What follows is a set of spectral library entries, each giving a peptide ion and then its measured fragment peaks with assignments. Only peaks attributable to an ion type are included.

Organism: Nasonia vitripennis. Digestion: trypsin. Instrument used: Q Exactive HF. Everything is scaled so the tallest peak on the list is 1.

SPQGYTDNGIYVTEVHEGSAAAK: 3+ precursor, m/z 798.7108
185.092: 0.22 b2
218.149: 0.37 y2
226.118: 0.24 PQ internal
370.170: 0.25 b4
385.692: 0.21 y8²⁺
504.277: 0.32 y6
550.272: 0.30 y11²⁺
633.321: 0.36 y7
681.339: 0.27 y13²⁺
770.376: 0.97 y8
823.416: 0.20 y16²⁺
869.448: 0.44 y9
920.371: 0.26 b9
931.451: 0.29 y18²⁺
998.490: 0.38 y10
1033.451: 0.51 b10
1041.494: 0.44 y20²⁺
1097.022: 0.22 y21-NH3²⁺
1099.536: 1.00 y11
1198.601: 0.60 y12
1361.670: 0.79 y13
Confidence in the match: secure, 99%

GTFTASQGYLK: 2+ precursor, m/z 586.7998
84.045: 0.08 Q-NH3 immonium
84.081: 0.18 K-NH3 immonium
86.097: 0.55 L/I immonium
101.071: 0.08 Q immonium
120.081: 1.00 F immonium
129.102: 0.39 y1-H2O
130.086: 0.15 y1-NH3
131.081: 0.13 a2
136.075: 0.25 Y immonium
141.066: 0.08 b2-H2O
147.112: 0.26 y1
159.076: 0.18 b2
216.098: 0.08 SQ internal
221.129: 0.11 TF-CO internal
249.124: 0.10 TF internal
260.197: 0.12 y2
288.134: 0.11 b3-H2O
480.279: 0.07 y4
695.374: 0.21 y6
766.408: 0.34 y7
867.461: 0.22 y8
Confidence in the match: secure, 99%